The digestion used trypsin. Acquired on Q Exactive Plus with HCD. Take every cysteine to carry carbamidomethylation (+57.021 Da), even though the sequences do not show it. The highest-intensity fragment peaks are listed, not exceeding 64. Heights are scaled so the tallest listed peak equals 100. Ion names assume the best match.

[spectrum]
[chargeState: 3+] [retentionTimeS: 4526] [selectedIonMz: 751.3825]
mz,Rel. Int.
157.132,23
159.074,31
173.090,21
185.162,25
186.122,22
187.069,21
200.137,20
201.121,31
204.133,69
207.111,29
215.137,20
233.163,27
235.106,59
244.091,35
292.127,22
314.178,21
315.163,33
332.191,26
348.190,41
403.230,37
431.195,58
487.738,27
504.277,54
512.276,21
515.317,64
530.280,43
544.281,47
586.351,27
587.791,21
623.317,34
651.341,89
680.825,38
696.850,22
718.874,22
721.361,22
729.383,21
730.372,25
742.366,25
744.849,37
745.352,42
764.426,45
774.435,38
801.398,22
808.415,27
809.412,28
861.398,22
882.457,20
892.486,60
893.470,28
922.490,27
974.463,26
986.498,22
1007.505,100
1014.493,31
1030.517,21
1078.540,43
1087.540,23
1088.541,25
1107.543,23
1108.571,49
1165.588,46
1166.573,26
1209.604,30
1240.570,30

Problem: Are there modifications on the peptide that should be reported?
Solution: Yes, the peptide has oxidation on M4 and deamidation on N13.

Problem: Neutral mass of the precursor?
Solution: 2251.126 Da = 3 × (m/z − 1.00728).

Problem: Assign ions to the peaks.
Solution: internal-SA 159.074; internal-TA 173.090; y2-H2O 186.122; internal-AN(+0.98) 187.069; b2 200.137; internal-LS 201.121; y2 204.133; internal-AN(+0.98)G 244.091; y3-H2O 314.178; y3-NH3 315.163; y3 332.191; y4 403.230; b8 2+ 431.195; b9 2+ 487.738; y5 504.277; b10 2+ 544.281; b11 2+ 587.791; b12 2+ 623.317; y6 651.341; b13 2+ 680.825; b15 2+ 744.849; b15 2+ isotope 745.352; y7 764.426; b16 2+ 801.398; b8 861.398; y9 892.486; b9 974.463; y10 1007.505; y11 1078.540; b10 1087.540; b10 isotope 1088.541; y12 1165.588

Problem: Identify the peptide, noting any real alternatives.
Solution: KAGM(+15.99)ERGDLLSAN(+0.98)GAIFTAQGK [99%]

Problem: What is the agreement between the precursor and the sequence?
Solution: The calculated m/z comes out at 751.3828, for an error of -0.4 ppm.